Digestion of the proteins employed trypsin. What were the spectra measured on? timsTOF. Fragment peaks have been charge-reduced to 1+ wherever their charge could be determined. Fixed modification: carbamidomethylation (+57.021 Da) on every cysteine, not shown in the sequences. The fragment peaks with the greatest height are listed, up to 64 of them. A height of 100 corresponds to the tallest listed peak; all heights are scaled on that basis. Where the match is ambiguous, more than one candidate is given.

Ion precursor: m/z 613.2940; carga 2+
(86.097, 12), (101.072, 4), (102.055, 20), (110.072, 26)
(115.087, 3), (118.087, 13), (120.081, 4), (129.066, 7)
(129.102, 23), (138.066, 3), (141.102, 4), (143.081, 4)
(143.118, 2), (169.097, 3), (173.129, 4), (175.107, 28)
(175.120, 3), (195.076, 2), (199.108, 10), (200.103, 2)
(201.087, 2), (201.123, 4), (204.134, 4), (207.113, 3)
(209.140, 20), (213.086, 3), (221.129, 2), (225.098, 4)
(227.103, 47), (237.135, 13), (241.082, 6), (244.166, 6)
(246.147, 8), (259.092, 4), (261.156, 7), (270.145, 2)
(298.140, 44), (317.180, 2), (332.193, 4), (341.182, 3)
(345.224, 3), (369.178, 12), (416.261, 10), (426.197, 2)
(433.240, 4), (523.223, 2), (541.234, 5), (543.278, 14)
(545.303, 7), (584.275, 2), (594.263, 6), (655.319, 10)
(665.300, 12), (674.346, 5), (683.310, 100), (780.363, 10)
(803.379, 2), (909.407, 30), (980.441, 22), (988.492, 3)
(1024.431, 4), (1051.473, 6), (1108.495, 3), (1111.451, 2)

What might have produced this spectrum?
1. HSGTSAAAPEAAGV	firm, 99%

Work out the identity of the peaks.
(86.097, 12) [unassigned], (101.072, 4) [internal AG-CO], (102.055, 20) [E immonium], (110.072, 26) [H immonium]
(115.087, 3) [internal AA-CO], (118.087, 13) [y1], (120.081, 4) [unassigned], (129.066, 7) [internal AG]
(129.102, 23) [unassigned], (138.066, 3) [unassigned], (141.102, 4) [internal AP-CO], (143.081, 4) [internal AA]
(143.118, 2) [unassigned], (169.097, 3) [internal AP], (173.129, 4) [unassigned], (175.107, 28) [y2]
(175.120, 3) [unassigned], (195.076, 2) [unassigned], (199.108, 10) [internal PE-CO], (200.103, 2) [internal AAG]
(201.087, 2) [internal EA], (201.123, 4) [unassigned], (204.134, 4) [unassigned], (207.113, 3) [unassigned]
(209.140, 20) [unassigned], (213.086, 3) [unassigned], (221.129, 2) [unassigned], (225.098, 4) [b2]
(227.103, 47) [internal PE], (237.135, 13) [unassigned], (241.082, 6) [unassigned], (244.166, 6) [unassigned]
(246.147, 8) [y3], (259.092, 4) [unassigned], (261.156, 7) [unassigned], (270.145, 2) [unassigned]
(298.140, 44) [internal APE], (317.180, 2) [y4], (332.193, 4) [unassigned], (341.182, 3) [unassigned]
(345.224, 3) [unassigned], (369.178, 12) [internal AAPE], (416.261, 10) [unassigned], (426.197, 2) [internal PEAAG]
(433.240, 4) [unassigned], (523.223, 2) [b6-H2O], (541.234, 5) [b6], (543.278, 14) [y6]
(545.303, 7) [unassigned], (584.275, 2) [unassigned], (594.263, 6) [b7-H2O], (655.319, 10) [a8]
(665.300, 12) [b8-H2O], (674.346, 5) [unassigned], (683.310, 100) [b8], (780.363, 10) [b9]
(803.379, 2) [unassigned], (909.407, 30) [b10], (980.441, 22) [b11], (988.492, 3) [unassigned]
(1024.431, 4) [unassigned], (1051.473, 6) [b12], (1108.495, 3) [b13], (1111.451, 2) [unassigned]

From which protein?
Neuroendocrine convertase 2 (Pcsk2, P21661), residues 379 to 392.

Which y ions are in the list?
y1, y2, y3, y4 and y6.